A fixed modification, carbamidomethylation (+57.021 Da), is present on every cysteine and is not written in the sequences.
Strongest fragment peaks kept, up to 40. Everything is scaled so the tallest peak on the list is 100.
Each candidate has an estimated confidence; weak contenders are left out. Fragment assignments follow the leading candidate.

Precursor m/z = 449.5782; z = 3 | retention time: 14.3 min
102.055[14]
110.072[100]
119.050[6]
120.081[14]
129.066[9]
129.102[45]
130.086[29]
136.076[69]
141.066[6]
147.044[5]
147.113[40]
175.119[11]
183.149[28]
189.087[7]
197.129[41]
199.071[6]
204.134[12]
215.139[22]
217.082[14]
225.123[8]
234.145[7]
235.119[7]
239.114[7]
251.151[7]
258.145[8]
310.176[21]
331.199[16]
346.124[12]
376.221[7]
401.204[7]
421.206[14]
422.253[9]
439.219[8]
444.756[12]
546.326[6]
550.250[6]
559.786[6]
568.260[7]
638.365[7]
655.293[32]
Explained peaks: 147.113 y(1)+ +K; 234.145 y(2)+ +S; 331.199 y(3)+ +P; 638.365 y(6)+ +GIH; 376.221 y(7)++ +I; 444.756 y(8)++ +H; 129.102 y(1)-H2O+; 130.086 y(1)-NH3+; 110.072 imm. H
Leading candidate: NGSTVHIGIHPSK, firm, 99%
Monoisotopic mass: 1345.7102 Da | Precursor error: +1.9 ppm | Share of listed intensity explained: 38% | Order not fixed by the main ion series: N1-V5, G8-H10

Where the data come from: Digestion was done with trypsin. Fragmentation mode: HCD.